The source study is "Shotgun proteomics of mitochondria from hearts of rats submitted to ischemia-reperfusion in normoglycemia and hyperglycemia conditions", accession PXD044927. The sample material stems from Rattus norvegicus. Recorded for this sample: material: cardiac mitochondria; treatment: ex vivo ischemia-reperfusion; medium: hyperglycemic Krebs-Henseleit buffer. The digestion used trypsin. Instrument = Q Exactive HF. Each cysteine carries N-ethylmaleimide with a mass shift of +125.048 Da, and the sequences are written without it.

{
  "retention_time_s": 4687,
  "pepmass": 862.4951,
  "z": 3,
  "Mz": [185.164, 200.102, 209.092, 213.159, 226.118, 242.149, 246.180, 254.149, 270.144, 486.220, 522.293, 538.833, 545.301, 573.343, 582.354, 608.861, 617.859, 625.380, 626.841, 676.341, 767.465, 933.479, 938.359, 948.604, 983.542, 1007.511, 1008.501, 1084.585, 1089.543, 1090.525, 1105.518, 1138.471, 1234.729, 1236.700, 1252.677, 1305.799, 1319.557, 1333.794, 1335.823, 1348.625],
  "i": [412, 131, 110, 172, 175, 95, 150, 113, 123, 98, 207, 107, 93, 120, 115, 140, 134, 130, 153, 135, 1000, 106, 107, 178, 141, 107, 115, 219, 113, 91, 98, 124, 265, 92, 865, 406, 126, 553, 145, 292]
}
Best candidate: GVAGALRPLLQSAVPATSEPPVLDVK 90%
Chemical formula: C116H197N31O35
Calculated mass: 2584.4588 Da
Intensity explained: 73%
Cleavages seen: 10 of 25
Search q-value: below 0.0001
Source protein: Cytochrome b-c1 complex subunit Rieske, mitochondrial (Uqcrfs1, P20788)
Location: 21-46
Organism: Rattus norvegicus
Order taken from the database: G1-R7, P8-L10, P15-A16, S18-E19, P20-D24, V25-K26
Explained peaks: 185.164: int VL-CO, 200.102: int AGA, 213.159: int VL, 242.149: int LQ, 246.180: y2, 270.144: int PAT, 486.220: int PATSE, 522.293: int PPVLD, 538.833: b11^2, 573.343: b12-H2O^2, 582.354: b12^2, 608.861: b13-H2O^2, 617.859: b13^2, 625.380: b7, 626.841: y12^2, 767.465: y7, 948.604: b10, 983.542: y9, 1084.585: y10, 1234.729: b13, 1252.677: y12, 1305.799: a14, 1333.794: b14